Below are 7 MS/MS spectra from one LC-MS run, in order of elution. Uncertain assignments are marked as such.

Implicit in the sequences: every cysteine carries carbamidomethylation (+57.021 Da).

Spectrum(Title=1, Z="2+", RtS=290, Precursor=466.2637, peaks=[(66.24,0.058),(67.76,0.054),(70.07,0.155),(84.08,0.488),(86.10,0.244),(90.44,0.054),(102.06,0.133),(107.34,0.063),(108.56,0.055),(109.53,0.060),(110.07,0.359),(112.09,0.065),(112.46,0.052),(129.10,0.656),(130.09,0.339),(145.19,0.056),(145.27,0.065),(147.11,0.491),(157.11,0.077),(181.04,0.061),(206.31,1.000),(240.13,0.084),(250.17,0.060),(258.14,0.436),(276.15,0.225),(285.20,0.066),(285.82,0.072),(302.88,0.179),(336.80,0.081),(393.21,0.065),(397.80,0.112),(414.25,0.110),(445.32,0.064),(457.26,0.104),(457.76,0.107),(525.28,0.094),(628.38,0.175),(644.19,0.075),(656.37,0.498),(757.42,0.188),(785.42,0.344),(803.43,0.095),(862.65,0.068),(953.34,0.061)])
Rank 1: RKELEEK
How sure: 60%
Not ruled out: something unlisted, 40%
Precursor neutral mass: 930.513 Da
Assigned peaks: 129.10 (y1-H2O); 656.37 (b5); 147.11 (y1); 84.08 (K-NH3 immonium); 258.14 (y2-H2O); 785.42 (b6); 130.09 (y1-NH3); 86.10 (L/I immonium); 276.15 (y2); 757.42 (a6); 628.38 (a5); 102.06 (E immonium); 414.25 (b3); 457.76 (precursor-H2O^2+ 13C); 457.26 (precursor-H2O^2+); 285.20 (b2); 393.21 (b6^2+); 112.09 (R-NH3 immonium)

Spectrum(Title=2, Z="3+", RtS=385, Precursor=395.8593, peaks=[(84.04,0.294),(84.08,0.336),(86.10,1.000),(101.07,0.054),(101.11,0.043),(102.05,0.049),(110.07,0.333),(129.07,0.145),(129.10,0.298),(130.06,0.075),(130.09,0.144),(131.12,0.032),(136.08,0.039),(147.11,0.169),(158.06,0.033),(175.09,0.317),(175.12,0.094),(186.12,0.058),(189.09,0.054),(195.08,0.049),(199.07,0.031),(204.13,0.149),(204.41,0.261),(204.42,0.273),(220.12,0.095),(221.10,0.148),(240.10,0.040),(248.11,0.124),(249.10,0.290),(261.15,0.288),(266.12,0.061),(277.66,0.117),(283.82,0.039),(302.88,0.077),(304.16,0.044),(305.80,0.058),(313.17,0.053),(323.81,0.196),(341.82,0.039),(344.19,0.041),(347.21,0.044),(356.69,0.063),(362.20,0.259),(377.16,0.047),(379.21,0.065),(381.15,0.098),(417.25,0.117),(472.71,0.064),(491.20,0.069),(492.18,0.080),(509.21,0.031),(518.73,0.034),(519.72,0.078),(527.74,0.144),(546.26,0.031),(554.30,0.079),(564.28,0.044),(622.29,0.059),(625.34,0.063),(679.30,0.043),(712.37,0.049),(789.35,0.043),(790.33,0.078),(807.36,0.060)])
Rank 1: none found
Precursor neutral mass: 1184.556 Da

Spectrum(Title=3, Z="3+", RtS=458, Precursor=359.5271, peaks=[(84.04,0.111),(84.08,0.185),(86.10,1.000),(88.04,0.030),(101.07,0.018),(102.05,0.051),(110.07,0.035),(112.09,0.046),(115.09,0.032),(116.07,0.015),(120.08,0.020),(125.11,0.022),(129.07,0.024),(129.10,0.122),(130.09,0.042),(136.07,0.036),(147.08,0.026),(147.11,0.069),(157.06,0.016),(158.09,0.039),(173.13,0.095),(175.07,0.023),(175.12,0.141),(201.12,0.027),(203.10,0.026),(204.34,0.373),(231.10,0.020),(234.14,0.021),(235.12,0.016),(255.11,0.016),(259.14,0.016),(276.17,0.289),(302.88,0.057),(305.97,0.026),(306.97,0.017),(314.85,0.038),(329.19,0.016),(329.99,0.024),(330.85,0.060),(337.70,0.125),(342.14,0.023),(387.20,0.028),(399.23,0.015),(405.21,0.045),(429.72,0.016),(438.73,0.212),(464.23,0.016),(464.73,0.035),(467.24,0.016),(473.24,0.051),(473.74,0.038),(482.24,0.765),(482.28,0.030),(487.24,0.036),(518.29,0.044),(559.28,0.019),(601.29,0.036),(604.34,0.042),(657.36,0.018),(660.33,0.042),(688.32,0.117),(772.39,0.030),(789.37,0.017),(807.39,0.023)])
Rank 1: LSSDRLETR
How sure: 99%
Not ruled out: none close
Formula: C43H77N15O17; Theoretical neutral mass: 1075.5622 Da; Cleavages seen: 7 of 8; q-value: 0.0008; Precursor neutral mass: 1075.559 Da; Order not fixed by the main ion series: S3-D4
Assigned peaks: 86.10 (L/I immonium); 482.24 (y8^2+); 276.17 (y2); 438.73 (y7^2+); 175.12 (y1); 337.70 (y5^2+); 84.04 (E-H2O immonium); 173.13 (a2); 102.05 (E immonium); 473.24 (y8-H2O^2+); 112.09 (R-NH3 immonium); 405.21 (y3); 518.29 (y4); 158.09 (y1-NH3); 473.74 (y8-NH3^2+); 772.39 (y6-NH3); 88.04 (D immonium); 387.20 (y3-H2O); 201.12 (b2); 147.08 (SS-CO internal); 203.10 (ET-CO internal); 175.07 (SS internal); 231.10 (ET internal); 559.28 (b5); 657.36 (y5-NH3); 157.06 (SS-H2O internal); 329.19 (y5-NH3^2+); 259.14 (y2-NH3); 429.72 (y7-H2O^2+); 399.23 (RLE internal)

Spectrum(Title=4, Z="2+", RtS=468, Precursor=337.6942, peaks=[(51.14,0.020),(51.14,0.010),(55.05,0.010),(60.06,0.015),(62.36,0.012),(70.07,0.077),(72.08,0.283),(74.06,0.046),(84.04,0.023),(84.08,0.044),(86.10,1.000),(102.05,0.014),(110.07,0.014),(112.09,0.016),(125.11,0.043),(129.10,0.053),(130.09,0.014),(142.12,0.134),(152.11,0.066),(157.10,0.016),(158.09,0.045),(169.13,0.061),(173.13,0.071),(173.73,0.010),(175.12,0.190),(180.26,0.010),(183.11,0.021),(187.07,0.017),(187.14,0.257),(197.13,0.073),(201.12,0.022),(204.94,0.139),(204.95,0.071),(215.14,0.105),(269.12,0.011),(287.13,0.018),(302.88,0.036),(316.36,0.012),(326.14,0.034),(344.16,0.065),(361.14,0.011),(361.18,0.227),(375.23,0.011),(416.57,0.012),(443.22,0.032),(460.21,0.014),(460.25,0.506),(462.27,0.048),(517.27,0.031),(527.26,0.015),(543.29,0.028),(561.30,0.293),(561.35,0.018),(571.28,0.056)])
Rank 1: unassigned
Precursor neutral mass: 673.374 Da

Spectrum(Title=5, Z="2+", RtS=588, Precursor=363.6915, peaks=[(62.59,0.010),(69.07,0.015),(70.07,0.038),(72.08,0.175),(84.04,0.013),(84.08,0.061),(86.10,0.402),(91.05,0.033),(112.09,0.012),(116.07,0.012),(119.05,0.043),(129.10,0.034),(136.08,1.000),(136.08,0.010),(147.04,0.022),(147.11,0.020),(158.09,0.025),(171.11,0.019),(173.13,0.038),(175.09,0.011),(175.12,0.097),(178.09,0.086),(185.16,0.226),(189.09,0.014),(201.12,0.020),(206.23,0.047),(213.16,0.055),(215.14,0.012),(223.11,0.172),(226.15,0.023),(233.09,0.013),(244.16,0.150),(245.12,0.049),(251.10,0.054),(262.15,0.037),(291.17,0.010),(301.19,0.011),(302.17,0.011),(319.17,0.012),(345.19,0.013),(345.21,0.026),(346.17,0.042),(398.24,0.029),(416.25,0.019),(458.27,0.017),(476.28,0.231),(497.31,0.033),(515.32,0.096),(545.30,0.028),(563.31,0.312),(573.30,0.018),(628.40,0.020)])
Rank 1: EPQAGPK
How sure: 30%
Not ruled out: something unlisted, 70%
Precursor neutral mass: 725.368 Da
Assigned peaks: 244.16 (y2); 84.08 (K-NH3 immonium); 70.07 (P immonium); 129.10 (y1-H2O); 226.15 (y2-H2O); 147.11 (y1); 84.04 (E-H2O immonium); 301.19 (y3)

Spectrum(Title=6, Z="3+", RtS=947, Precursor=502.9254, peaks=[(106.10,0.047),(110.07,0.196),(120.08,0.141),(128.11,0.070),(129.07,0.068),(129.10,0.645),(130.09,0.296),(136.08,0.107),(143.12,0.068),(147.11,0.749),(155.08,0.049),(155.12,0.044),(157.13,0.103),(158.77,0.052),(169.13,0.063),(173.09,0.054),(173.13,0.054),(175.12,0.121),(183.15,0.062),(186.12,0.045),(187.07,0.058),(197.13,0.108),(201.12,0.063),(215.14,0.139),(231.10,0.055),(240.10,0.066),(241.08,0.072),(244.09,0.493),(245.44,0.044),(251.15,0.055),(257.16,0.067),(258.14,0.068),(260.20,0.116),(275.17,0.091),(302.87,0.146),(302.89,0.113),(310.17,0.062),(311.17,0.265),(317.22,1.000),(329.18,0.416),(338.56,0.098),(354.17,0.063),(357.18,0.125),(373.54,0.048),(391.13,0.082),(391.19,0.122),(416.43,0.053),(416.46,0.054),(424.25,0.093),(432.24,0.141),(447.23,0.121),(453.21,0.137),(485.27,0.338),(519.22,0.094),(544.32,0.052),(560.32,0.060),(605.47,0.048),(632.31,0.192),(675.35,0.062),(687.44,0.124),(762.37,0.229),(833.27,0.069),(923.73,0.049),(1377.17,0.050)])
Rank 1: KCTELISDIHYK
How sure: 99%
Not ruled out: none close
Formula: C66H107N17O21S; Theoretical neutral mass: 1505.7548 Da; Cleavages seen: 8 of 11; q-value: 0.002; Precursor neutral mass: 1505.754 Da; Order not fixed by the main ion series: K1-E4
Assigned peaks: 147.11 (y1); 129.10 (y1-H2O); 130.09 (y1-NH3); 762.37 (y6); 110.07 (H immonium); 632.31 (b5); 453.21 (SDIH internal); 447.23 (y3); 136.08 (Y immonium); 519.22 (b4); 391.13 (CTE internal); 310.17 (y2); 675.35 (y5); 560.32 (y4)

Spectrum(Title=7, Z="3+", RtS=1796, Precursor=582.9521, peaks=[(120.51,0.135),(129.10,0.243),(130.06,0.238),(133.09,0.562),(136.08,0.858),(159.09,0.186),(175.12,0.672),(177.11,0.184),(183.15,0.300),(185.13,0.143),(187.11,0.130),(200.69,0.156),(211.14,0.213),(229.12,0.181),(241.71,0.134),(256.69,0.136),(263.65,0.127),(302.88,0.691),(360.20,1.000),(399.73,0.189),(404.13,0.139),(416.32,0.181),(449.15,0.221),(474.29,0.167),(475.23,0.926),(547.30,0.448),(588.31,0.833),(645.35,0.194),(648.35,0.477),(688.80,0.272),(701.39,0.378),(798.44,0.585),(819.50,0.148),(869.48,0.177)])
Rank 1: GSATLM(+15.99)WDAPLLDGGAR
How sure: 90%
Not ruled out: none close
Formula: C75H119N21O25S; Theoretical neutral mass: 1745.8407 Da; Cleavages seen: 7 of 16; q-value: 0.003; Precursor neutral mass: 1745.834 Da; Order not fixed by the main ion series: G1-D8, G14-A16
Assigned peaks: 360.20 (y4); 475.23 (y5); 588.31 (y6); 175.12 (y1); 798.44 (y8); 701.39 (y7); 183.15 (PL-CO internal); 449.15 (M(+15.99)WD internal); 211.14 (PL internal); 399.73 (y8^2+); 159.09 (W immonium); 229.12 (LD internal); 869.48 (y9)

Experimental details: This sample is of Mus musculus origin. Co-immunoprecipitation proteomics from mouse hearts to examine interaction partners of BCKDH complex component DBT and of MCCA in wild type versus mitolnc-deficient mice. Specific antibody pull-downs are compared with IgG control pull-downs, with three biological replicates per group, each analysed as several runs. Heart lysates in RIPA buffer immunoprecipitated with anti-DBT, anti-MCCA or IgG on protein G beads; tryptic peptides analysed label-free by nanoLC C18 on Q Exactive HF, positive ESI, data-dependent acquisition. Digestion was done with trypsin. The fragmentation method was HCD.